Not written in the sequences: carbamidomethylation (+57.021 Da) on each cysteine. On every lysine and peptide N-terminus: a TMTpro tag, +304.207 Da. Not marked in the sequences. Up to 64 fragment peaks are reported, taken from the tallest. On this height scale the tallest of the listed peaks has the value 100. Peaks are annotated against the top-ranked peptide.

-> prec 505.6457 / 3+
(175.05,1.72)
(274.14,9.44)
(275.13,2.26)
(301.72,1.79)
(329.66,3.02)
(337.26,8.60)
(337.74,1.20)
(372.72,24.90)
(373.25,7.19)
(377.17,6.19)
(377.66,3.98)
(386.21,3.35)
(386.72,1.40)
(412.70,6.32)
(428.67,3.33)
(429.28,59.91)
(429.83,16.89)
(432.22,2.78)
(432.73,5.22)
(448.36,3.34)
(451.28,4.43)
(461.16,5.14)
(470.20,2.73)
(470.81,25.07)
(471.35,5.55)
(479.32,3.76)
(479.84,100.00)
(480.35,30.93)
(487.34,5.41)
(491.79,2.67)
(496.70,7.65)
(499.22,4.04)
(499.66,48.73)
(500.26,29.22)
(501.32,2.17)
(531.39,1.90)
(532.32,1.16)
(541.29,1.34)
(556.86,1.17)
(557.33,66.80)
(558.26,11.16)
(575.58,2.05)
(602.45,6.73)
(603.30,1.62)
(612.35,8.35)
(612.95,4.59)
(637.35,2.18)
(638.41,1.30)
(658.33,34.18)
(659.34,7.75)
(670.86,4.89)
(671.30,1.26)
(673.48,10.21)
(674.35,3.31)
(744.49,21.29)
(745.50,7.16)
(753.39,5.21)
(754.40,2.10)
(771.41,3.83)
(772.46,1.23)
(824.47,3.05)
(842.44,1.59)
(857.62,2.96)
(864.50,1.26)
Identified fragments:
y2	274.14
y4	500.26
y5	557.33
y6	658.33
y6++	329.66
y7	771.41
y8	842.44
b2	531.39
b3	602.45
b4	673.48
b4++	337.26
b5	744.49
b5++	372.72
b6	857.62
b6++	429.28
b7++	479.84
b11++	670.86
y7-H2O	753.39
y8-H2O	824.47
b7-H2O++	470.81
b10-H2O++	612.35
precursor-H2O+++	499.66
y4 isotope	501.32
y5 isotope	558.26
b3 isotope	603.30
y6 isotope	659.34
b4 isotope	674.35
b5 isotope	745.50
y7 isotope	772.46
Proposed peptides: {"LLAAALTGPEVR": "very high"}
PTMs: only the fixed ones
Molecular formula: C62[13C]7H120N16[15N]2O19
Calculated mass: 1513.9153 Da
Error: +0.0 ppm
Intensity explained: 77%
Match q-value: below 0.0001
From protein: INTEGRAL MEMBRANE PROTEIN (Rhomboid family) (KY5_6857c, A0A291QKA7)
Observed mass: 1513.915 Da

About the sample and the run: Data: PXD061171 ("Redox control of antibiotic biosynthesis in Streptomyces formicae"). The material is from Streptomyces formicae. Digestion protease: trypsin. MS2 spectra: CID, acquired on Orbitrap Eclipse. Fragments were measured at unit resolution, so match them within 0.5 m/z.